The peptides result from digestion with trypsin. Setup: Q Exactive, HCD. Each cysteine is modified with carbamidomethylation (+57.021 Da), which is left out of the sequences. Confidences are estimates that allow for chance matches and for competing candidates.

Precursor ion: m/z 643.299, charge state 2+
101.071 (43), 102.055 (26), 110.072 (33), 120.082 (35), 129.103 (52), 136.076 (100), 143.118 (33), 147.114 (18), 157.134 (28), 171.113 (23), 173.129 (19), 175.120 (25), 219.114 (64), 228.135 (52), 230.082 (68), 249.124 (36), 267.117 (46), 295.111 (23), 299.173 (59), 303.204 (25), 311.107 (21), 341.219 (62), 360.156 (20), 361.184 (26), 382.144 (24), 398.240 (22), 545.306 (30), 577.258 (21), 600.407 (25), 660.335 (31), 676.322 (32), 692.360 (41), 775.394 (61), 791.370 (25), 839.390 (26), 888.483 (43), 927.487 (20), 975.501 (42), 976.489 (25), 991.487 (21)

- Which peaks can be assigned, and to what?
  136.076: imm. Y
101.071: imm. Q
975.501: y8+
660.335: y5+
545.306: y4+
102.055: imm. E
791.370: y6+
175.120: y1+
382.144: b3+
311.107: b2+

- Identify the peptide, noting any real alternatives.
  #1 YM[Oxidation]ALMDLQER, secure, 99%
Probably co-isolated: GIQVIVVTDGER/2 at m/z 643.36, with b2+ 171.113, b3+ 299.173, y3+ 361.184, b4+ 398.240, y5+ 577.258, y7+ 775.394, y8+ 888.483